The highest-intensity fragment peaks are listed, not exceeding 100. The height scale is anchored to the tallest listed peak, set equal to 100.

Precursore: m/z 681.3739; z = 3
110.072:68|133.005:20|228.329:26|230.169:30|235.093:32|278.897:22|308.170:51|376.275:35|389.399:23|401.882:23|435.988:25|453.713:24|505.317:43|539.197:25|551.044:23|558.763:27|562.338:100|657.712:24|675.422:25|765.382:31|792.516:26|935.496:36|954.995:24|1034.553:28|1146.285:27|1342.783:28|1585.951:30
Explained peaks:
y1 +K[+229.1629]: 376.275
y2 +E: 505.317
y3 +G: 562.338
y4 +I: 675.422
b3 +VAH: 308.170
b8: 765.382
b10 +LG: 935.496
b11 +V: 1034.553
imm H: 110.072
cleaved tag: 230.169
Top candidate: VAHALSEGLGVIAC[+45.9877]IGEK[+229.1629]
Est. probability: 90%
Alternative assignments: none in contention
Modified residues: methylthio (MMTS) blocking on C14 and a TMT 6/10/11-plex tag on K18
Formula: C86[13C]4H153N22[15N]O26S2
Theoretical neutral mass: 2041.0903 Da
Mass error: +4.7 ppm
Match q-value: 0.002
Protein: Triosephosphate isomerase (TPI1, P00939)
Order not fixed by the main ion series: V1-H3, A4-G8, L9-G10, I12-C14

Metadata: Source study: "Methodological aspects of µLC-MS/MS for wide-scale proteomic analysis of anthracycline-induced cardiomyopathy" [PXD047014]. Material from Oryctolagus cuniculus was analysed. Cleaved with trypsin. Instrument and fragmentation method: Q Exactive, HCD.